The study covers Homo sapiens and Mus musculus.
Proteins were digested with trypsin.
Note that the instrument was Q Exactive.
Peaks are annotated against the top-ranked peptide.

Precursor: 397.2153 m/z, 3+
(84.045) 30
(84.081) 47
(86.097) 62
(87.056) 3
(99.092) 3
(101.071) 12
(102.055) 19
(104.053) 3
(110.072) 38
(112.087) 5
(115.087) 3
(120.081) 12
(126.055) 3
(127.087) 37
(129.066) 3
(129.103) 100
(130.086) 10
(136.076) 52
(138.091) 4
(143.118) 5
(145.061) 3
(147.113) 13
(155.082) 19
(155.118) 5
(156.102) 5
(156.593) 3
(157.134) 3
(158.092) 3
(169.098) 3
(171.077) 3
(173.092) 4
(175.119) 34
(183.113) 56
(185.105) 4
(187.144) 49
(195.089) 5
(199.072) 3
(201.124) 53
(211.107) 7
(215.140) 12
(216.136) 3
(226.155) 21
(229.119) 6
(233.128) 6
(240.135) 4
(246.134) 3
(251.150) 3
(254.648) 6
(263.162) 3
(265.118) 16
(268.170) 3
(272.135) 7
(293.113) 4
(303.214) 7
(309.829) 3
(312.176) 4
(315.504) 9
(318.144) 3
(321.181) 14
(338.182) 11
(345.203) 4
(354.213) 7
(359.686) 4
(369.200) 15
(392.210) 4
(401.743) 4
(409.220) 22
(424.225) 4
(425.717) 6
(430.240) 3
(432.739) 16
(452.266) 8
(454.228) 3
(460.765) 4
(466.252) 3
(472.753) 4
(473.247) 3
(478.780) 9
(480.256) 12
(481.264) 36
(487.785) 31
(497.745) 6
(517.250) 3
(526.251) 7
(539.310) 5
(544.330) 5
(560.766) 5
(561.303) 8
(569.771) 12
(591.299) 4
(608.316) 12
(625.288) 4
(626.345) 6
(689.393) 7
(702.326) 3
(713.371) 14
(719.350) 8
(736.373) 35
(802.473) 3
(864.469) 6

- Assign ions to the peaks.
  175.119 = y1 +R, 338.182 = y2 +Y, 409.220 = y3 +A, 480.256 = y4 +A, 608.316 = y5 +Q, 736.373 = y6 +Q, 864.469 = y7 +K, 432.739 = y7++, 481.264 = y8++ +P, 321.181 = y8+++, 229.119 = b2 +EV, 158.092 = y1-NH3, 719.350 = y6-NH3, 424.225 = y7-NH3++, 472.753 = y8-NH3++, 211.107 = b2-H2O, 102.055 = a1, 201.124 = a2, 354.213 = PKQ internal, 84.045 = immonium E-H2O, 84.081 = immonium K-NH3, 101.071 = immonium Q, 112.087 = immonium R-NH3, 136.076 = immonium Y

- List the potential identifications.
  #1 EVPKQQAAYR [confident]